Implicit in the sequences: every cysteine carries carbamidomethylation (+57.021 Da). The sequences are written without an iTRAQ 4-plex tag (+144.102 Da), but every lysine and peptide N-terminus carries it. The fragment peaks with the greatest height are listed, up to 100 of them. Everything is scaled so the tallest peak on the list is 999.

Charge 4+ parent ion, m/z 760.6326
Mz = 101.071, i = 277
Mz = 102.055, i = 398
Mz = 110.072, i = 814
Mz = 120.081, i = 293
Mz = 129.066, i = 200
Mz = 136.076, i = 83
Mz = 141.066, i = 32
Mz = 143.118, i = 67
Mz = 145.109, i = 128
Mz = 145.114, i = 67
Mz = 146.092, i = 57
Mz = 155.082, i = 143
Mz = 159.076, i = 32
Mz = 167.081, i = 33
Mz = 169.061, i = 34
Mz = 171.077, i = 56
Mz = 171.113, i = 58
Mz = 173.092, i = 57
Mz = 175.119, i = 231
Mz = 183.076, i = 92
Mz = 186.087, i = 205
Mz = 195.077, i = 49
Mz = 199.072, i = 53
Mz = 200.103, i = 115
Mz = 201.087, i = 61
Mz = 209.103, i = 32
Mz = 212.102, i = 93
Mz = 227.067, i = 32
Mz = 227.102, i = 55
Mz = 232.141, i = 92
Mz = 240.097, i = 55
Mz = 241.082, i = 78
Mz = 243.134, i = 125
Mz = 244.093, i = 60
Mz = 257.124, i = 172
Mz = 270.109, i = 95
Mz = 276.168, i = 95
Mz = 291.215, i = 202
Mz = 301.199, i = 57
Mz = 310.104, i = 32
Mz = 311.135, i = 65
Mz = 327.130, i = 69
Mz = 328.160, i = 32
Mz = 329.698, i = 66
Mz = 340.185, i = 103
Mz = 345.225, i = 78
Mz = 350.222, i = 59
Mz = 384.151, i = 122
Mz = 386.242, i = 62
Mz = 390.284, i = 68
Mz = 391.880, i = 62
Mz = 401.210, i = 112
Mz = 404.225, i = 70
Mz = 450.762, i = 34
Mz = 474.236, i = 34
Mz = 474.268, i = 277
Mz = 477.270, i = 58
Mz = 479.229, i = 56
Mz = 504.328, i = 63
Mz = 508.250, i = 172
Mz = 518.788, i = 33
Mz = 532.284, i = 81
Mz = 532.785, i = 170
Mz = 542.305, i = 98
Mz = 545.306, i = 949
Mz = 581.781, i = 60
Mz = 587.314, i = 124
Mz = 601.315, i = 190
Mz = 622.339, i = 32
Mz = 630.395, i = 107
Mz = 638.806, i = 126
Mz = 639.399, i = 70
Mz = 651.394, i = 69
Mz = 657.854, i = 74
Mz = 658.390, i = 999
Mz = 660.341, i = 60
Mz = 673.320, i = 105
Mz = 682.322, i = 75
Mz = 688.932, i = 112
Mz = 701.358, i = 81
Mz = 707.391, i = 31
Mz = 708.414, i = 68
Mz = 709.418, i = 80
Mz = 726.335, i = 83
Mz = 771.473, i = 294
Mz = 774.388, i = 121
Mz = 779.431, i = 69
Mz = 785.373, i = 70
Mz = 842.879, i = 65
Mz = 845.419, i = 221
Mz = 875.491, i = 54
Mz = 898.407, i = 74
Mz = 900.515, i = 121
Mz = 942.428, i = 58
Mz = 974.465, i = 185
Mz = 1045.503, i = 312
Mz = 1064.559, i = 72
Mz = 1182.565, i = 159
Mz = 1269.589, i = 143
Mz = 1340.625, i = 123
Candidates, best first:
  SIEALLEAGQAQDTQASHAEANQQQTR (90%)
Share of listed intensity explained: 63%
Backbone bonds with an ion: 22 of 26
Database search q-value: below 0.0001
Residues whose order the peaks leave open: A8-Q10, A11-Q12, T14-Q15
What each peak is: b5+ = 658.390, b4+ = 545.306, Imm-H = 110.072, Imm-E = 102.055, y9+ = 1045.503, b6+ = 771.473, b3+ = 474.268, Imm-Q = 101.071, y1+ = 175.119, y7+ = 845.419, internal GQ = 186.087, internal AG = 129.066, y8+ = 974.465, internal QQ = 257.124, y10+ = 1182.565, y11+ = 1269.589, whole tag = 145.109, internal IE = 243.134, y12+ = 1340.625, y6+ = 774.388, b7+ = 900.515, internal QA = 200.103, a5+ = 630.395, y2+ = 276.168, b1+ = 232.141, internal EA-H2O = 183.076, y13-NH3++ = 726.335, y4+ = 532.284, b2+ = 345.225, y16-NH3++ = 898.407, y14++ = 785.373, y3+ = 404.225, y15++ = 842.879, internal EA = 201.087, y5+ = 660.341, internal QD = 244.093, y17++ = 942.428, internal EA-CO = 173.092, internal QAQ = 328.160, internal HA = 209.103, internal AS = 159.076, internal AS-H2O = 141.066

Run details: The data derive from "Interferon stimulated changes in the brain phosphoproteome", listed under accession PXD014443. The sample comes from Mus musculus. Sample details: material: primary astrocytes; extract: singly phosphorylated peptides; fraction: 2. Protease used: trypsin. The instrument in this experiment was Q Exactive.